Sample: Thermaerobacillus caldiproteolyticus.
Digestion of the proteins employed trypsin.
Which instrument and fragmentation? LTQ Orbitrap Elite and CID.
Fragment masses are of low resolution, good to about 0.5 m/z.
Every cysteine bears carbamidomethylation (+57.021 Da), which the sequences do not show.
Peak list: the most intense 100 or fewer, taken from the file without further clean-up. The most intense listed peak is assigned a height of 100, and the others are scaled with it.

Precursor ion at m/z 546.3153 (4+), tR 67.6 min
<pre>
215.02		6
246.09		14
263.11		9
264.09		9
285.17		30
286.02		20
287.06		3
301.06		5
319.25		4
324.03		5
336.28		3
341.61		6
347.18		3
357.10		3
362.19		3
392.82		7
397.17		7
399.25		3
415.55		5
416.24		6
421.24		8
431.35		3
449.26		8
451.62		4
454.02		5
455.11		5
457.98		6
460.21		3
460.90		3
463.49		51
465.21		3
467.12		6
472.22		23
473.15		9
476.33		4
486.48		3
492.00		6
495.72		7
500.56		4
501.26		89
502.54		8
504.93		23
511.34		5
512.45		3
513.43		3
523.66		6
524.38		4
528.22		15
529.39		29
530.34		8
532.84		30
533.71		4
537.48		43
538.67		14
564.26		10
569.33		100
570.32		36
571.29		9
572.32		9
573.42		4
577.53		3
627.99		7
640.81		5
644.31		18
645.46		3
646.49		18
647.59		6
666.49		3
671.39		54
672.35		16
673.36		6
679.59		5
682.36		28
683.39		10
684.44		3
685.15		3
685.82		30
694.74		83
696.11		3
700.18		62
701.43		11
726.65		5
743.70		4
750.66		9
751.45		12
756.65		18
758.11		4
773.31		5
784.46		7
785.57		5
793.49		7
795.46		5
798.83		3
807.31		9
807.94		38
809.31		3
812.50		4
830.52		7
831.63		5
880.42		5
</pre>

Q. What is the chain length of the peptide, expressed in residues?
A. It has 21 residues.

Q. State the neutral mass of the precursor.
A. M = (m/z − 1.00728) × 4 = 2181.232 Da.

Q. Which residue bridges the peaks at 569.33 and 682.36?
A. Observed 113.03, residue mass 113.08, matched to leucine or isoleucine (L/I).

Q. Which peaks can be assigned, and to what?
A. 246.09 = y2 +AR; 472.22 = y4 +PE; 569.33 = y5 +P; 285.17 = y5++; 682.36 = y6 +L; 795.46 = y7 +I; 564.26 = y10++ +PPH; 700.18 = y13++ +GSK; 756.65 = y14++ +I; 504.93 = y14+++; 301.06 = b3 +KGD; 784.46 = b8; 694.74 = b14++; 463.49 = b14+++; 501.26 = b15+++ +I; 807.94 = b16++ +L; 646.49 = b19+++ +PPE; 671.39 = b7 or y12++; 473.15 = y4 13C; 570.32 = y5 13C; 683.39 = y6 13C

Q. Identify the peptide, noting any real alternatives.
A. KGDITGVIGSKPPHILPPEAR
Est. probability: 99%

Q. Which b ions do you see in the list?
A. b3, b8, b14, b15, b16 and b19.

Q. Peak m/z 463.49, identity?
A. The ion b14+++ accounts for m/z 463.49: the first 14 residues (KGDITGVIGSKPPH), charge 3+.